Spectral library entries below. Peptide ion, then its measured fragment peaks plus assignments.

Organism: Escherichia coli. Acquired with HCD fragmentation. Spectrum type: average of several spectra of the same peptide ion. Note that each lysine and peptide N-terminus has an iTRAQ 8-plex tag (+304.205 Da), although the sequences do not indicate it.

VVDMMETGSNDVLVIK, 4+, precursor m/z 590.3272
1009.495;13% b6,
880.459;17% b5,
813.503;7%,
776.550;13% y4,
749.417;39% b4,
733.334;6%,
721.418;5% a4,
693.371;7%,
663.470;22% y3,
618.377;75% b3,
575.640;9%,
566.307;4%,
564.401;61% y2,
522.354;12%,
503.350;14% b2,
480.241;6%,
475.178;12%,
451.317;100% y1,
404.279;44% b1,
376.284;5% a1,
374.132;9% int(GSND),
323.221;12%,
317.111;5% int(SND),
305.210;20% intact tag,
282.704;5% y2 2+,
261.094;5% int(ME),
259.094;16%,
233.133;6%,
230.078;7% int(ND),
227.104;9%,
223.202;11%,
221.195;10%,
219.195;39%,
215.122;5%,
213.160;7% int(VL),
205.191;15%,
205.122;6%,
203.185;11%,
203.122;7%,
201.184;43%,
201.114;7%,
199.109;13%,
185.165;14% int(VL-CO),
175.120;13%,
166.103;21%,
165.119;6%,
163.111;4%,
163.099;9%,
158.082;8%,
153.109;10%,
149.117;9%,
147.109;7%,
145.110;9%,
145.100;13%,
143.101;12%,
141.103;5%,
141.094;5%,
139.087;6%,
136.076;5%,
129.103;6%,
110.072;69%,
104.054;68% M immonium,
102.056;27% E immonium,
101.072;4%
Confidence in the match: firm